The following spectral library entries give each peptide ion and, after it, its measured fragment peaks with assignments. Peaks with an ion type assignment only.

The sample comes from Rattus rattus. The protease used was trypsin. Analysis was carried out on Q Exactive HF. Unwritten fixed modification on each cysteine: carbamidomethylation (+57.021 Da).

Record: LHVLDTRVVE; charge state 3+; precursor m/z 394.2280
84.045(73) (imm. E-H2O)
86.097(26) (imm. L/I)
88.040(8) (imm. D)
102.055(33) (imm. E)
110.072(46) (imm. H)
112.087(4) (imm. R-NH3)
130.050(58) (y1-H2O)
148.060(52) (y1)
209.140(14) (HV-CO internal)
223.155(25) (a2)
237.135(10) (HV internal)
251.150(100) (b2)
258.156(18) (TR internal)
332.208(7) (b3-H2O)
350.219(30) (b3)
357.224(8) (TRV internal)
418.243(29) (b7^2)
456.293(6) (TRVV internal)
463.305(4) (b4)
465.245(5) (HVLD internal)
486.268(13) (LDTR internal)
578.326(5) (b5)
585.335(37) (y5-H2O)
603.348(5) (y5)
Reliability: 99%

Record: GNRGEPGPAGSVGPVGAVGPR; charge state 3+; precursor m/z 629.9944
155.081(24) (PG internal)
383.187(28) (b8^2)
418.705(21) (b9^2)
428.267(23) (y4)
514.236(34) (b5)
556.321(53) (y6)
655.391(35) (y7)
668.315(66) (b7)
752.442(43) (y8)
809.464(100) (y9)
952.463(23) (a11)
962.443(27) (b11-H2O)
980.455(21) (b11)
Reliability: 90%

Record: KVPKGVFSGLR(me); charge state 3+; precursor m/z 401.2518
84.081(100) (imm. K-NH3)
86.097(17) (imm. L/I)
101.108(5) (a1)
120.081(28) (imm. F)
172.108(10) (y1-NH3)
189.134(2) (y1)
210.160(3) (b2-H2O)
211.144(4) (b2-NH3)
228.170(2) (b2)
283.176(4) (PKG internal)
285.191(5) (y2-NH3)
342.213(4) (y3-NH3)
359.238(10) (y3)
382.244(4) (VPKG internal)
429.245(3) (y4-NH3)
439.266(7) (y8^2)
446.273(27) (y4)
487.792(6) (y9^2)
576.311(3) (y5-NH3)
593.340(23) (y5)
692.409(3) (y6)
732.396(2) (y7-NH3)
749.430(32) (y7)
860.493(3) (y8-NH3)
877.520(9) (y8)
Reliability: 90%